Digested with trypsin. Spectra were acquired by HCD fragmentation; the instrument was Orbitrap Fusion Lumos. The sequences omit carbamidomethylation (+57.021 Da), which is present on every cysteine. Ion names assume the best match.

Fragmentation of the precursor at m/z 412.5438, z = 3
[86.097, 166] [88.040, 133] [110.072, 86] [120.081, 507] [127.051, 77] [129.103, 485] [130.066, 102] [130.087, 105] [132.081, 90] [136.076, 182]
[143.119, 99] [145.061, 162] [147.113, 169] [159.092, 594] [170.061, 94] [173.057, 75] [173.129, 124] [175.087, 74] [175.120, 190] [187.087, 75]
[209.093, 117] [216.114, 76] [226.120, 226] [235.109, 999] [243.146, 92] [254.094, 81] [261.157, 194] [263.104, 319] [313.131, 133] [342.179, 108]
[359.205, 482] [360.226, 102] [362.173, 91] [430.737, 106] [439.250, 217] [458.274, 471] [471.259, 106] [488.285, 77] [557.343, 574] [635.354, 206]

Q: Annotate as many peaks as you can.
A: 147.113 y1 +K | 261.157 y2 +N | 360.226 y3 +V | 488.285 y4 +Q | 635.354 y5 +F | 439.250 y7++ +NK | 173.057 b2 +DG | 129.103 y1-H2O | 130.087 y1-NH3 | 243.146 y2-H2O | 471.259 y4-NH3 | 430.737 y7-NH3++ | 88.040 a1 | 145.061 a2 | 342.179 QVN internal | 120.081 immonium F | 159.092 immonium W

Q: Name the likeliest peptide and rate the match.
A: DGWNKFQVNK 0.99

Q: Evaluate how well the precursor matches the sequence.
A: Calculated m/z: 412.5438; error: +0.1 ppm.

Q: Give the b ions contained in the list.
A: b2.

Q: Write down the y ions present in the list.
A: y1, y2, y3, y4, y5 and y7.